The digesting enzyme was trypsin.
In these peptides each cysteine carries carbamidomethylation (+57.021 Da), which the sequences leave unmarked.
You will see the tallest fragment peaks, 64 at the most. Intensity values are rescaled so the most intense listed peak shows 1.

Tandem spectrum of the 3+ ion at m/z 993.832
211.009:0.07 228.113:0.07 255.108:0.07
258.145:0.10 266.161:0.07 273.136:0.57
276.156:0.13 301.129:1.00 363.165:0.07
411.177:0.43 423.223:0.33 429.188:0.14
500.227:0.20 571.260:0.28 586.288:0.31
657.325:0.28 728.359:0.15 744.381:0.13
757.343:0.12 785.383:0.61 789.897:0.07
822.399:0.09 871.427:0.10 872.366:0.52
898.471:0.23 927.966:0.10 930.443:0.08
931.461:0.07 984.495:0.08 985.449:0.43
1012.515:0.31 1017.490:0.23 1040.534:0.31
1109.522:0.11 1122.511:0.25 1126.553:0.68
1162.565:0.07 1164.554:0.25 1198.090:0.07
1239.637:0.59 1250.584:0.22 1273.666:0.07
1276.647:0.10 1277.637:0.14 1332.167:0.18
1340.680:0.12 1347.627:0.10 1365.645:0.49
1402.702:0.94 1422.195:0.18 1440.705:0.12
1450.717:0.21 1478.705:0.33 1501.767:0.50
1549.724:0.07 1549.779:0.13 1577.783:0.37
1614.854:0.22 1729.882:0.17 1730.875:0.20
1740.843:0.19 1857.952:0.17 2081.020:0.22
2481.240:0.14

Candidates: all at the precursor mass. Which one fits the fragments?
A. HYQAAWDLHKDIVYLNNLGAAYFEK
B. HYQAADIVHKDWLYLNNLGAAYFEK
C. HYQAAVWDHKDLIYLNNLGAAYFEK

(A)

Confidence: confident
Annotated peaks: [(258.15, "y2-18"), (266.16, "internal HK"), (273.14, "a2"), (276.16, "y2"), (301.13, "b2"), (363.17, "internal YQA"), (411.18, "b3-18"), (423.22, "y3"), (429.19, "b3"), (500.23, "b4"), (571.26, "b5"), (586.29, "y4"), (657.33, "y5"), (728.36, "y6"), (757.34, "b6"), (785.38, "y7"), (872.37, "b7"), (898.47, "y8"), (984.50, "b16^2+"), (985.45, "b8"), (1012.52, "y9"), (1109.52, "y10-17"), (1122.51, "b9"), (1126.55, "y10"), (1239.64, "y11"), (1347.63, "b11-18"), (1365.65, "b11"), (1402.70, "y12"), (1450.72, "a12"), (1478.71, "b12"), (1501.77, "y13"), (1577.78, "b13"), (1614.85, "y14"), (1729.88, "y15"), (1730.88, "y15 M+1"), (1740.84, "b14"), (1857.95, "y16")]